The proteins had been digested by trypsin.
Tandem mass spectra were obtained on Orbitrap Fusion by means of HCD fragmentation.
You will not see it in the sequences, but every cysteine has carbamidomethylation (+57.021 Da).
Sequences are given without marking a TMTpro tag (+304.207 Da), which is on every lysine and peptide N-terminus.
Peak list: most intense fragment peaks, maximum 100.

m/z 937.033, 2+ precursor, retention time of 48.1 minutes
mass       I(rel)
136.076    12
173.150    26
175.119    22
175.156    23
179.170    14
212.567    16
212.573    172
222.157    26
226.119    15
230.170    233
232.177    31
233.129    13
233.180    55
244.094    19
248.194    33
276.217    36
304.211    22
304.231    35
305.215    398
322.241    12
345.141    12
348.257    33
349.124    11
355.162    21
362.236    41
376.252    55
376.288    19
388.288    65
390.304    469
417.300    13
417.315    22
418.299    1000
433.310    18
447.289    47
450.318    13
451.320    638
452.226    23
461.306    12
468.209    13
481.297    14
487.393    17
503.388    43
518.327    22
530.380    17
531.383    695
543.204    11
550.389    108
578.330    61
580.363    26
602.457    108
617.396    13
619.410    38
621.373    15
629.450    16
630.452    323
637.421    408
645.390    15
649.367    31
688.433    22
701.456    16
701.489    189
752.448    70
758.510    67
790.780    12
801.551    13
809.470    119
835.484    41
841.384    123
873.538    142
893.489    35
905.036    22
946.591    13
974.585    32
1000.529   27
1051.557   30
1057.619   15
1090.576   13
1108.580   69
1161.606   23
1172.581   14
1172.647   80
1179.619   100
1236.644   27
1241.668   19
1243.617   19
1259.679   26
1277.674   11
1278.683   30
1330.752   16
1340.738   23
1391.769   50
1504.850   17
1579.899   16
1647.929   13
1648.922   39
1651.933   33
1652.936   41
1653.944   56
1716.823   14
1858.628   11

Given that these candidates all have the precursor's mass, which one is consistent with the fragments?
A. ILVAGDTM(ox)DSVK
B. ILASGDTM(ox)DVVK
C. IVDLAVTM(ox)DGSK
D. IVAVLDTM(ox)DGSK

A, i.e. ILVAGDTM(ox)DSVK.

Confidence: confident, 99%
What each peak is: 244.094 -> int. AGD | 305.215 -> cleaved tag | 345.141 -> int. AGDT | 390.304 -> a1 | 418.299 -> b1 | 433.310 -> y1-18 | 451.320 -> y1 | 503.388 -> a2 | 531.383 -> b2 | 550.389 -> y2 | 602.457 -> a3 | 619.410 -> y3-18 | 630.452 -> b3 | 637.421 -> y3 | 701.489 -> b4 | 752.448 -> y4 | 758.510 -> b5 | 835.484 -> y5-64 | 873.538 -> b6 | 905.036 -> prec-64^2 | 946.591 -> a7 | 974.585 -> b7 | 1000.529 -> y6 | 1051.557 -> y7-64 | 1057.619 -> b8-64 | 1108.580 -> y8-64 | 1172.581 -> y8 | 1172.647 -> b9-64 | 1179.619 -> y9-64 | 1236.644 -> b9 | 1243.617 -> y9 | 1259.679 -> b10-64 | 1278.683 -> y10-64 | 1391.769 -> y11-64
Further peaks fit a co-eluting peptide: GVGVALDDPYENYR (2+), giving 175.119 -> y1 | 452.226 -> y3 | 461.306 -> b2 | 518.327 -> b3 | 617.396 -> b4 | 688.433 -> b5 | 841.384 -> y6